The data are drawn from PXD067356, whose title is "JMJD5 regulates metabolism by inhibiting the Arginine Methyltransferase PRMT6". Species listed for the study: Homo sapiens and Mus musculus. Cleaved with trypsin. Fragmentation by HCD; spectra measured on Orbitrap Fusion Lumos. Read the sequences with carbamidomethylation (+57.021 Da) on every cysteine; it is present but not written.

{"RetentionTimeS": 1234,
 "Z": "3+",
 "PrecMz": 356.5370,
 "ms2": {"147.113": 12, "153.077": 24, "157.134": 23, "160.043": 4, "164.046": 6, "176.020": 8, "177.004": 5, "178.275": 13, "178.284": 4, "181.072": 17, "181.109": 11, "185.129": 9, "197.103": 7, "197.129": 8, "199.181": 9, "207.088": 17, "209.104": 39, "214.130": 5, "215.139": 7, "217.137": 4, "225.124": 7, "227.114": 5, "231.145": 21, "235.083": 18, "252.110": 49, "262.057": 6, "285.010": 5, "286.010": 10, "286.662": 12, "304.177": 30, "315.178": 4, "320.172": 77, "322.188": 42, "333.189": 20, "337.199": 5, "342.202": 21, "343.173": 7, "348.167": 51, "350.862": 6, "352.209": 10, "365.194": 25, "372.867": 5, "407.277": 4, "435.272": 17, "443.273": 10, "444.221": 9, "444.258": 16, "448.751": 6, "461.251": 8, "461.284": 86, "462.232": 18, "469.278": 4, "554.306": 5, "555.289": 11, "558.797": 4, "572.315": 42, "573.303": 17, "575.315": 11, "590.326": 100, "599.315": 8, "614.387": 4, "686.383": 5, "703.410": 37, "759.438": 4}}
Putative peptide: (carb)-HALLEGRTK
How sure: 0.85
PTMs: carbamylation on the N-terminus; Elemental formula: C45H78N16O14; Calculated mass: 1066.5883 Da; Cleavages seen: 6 of 8; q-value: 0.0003; Protein match: Alpha-2-macroglobulin receptor-associated protein (LRPAP1, P30533); Protein positions: 324-332; Protein's organism: Homo sapiens; Measured neutral mass: 1066.589 Da; Residues the ladder does not order: G6-T8
Peak labels:
m/z 147.11: y1
m/z 153.08: a1
m/z 157.13: AL-CO internal
m/z 181.07: b1
m/z 185.13: AL internal
m/z 214.13: GR internal
m/z 231.15: y4++
m/z 252.11: b2
m/z 286.66: y5-H2O++
m/z 315.18: GRT internal
m/z 337.20: a3
m/z 343.17: EGR internal
m/z 350.86: p-NH3+++
m/z 352.21: y6++
m/z 365.19: b3
m/z 443.27: y4-H2O
m/z 444.22: EGRT internal
m/z 444.26: y4-NH3
m/z 461.25: b8++
m/z 461.28: y4
m/z 572.32: y5-H2O
m/z 573.30: y5-NH3
m/z 590.33: y5
m/z 686.38: y6-NH3
m/z 703.41: y6